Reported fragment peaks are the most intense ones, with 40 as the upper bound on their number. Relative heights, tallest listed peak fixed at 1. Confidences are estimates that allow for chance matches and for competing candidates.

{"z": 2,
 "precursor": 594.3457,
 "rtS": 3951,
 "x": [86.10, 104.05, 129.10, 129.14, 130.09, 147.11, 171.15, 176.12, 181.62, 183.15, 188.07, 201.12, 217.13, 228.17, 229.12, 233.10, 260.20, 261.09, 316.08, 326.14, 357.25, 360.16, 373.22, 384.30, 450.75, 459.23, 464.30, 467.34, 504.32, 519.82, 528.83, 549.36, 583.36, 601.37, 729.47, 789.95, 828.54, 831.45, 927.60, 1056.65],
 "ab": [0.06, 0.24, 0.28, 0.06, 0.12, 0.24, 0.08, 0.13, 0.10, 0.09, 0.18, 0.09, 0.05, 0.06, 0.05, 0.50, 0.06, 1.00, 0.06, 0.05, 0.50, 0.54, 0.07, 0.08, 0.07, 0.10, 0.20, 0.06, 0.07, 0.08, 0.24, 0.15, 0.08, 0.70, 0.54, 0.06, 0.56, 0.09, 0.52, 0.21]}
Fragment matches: 147.11 (y1+ +K), 260.20 (y2+ +L), 357.25 (y3+ +P), 504.32 (y4+ +F), 601.37 (y5+ +P), 729.47 (y6+ +K), 828.54 (y7+ +V), 927.60 (y8+ +V), 464.30 (y8++), 1056.65 (y9+ +E), 528.83 (y9++), 261.09 (b2+ +ME), 360.16 (b3+ +V), 459.23 (b4+ +V), 831.45 (b7+ +KPF), 129.10 (y1-H2O+), 130.09 (y1-NH3+), 519.82 (y9-H2O++), 233.10 (a2+), 201.12 (internal EV-CO), 228.17 (internal VK), 229.12 (internal EV), 373.22 (internal KPF), 86.10 (imm. L/I), 104.05 (imm. M)
Top candidate: MEVVKPFPLK
ID confidence: 99%
PTMs: none
Mass error: -1.3 ppm
Explained intensity: 85%
Cleavages seen: 9 of 9
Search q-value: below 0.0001
Residues whose order the peaks leave open: none

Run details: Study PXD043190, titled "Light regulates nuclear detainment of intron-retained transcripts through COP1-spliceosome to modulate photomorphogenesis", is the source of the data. The sample derives from Arabidopsis thaliana. Experimental condition: genotype: DCS1 overexpression (YFP tag); treatment: immunoprecipitation bait DCS1 (YFP tag). Proteolysis: trypsin. Fragmentation: HCD; instrument: Orbitrap Fusion.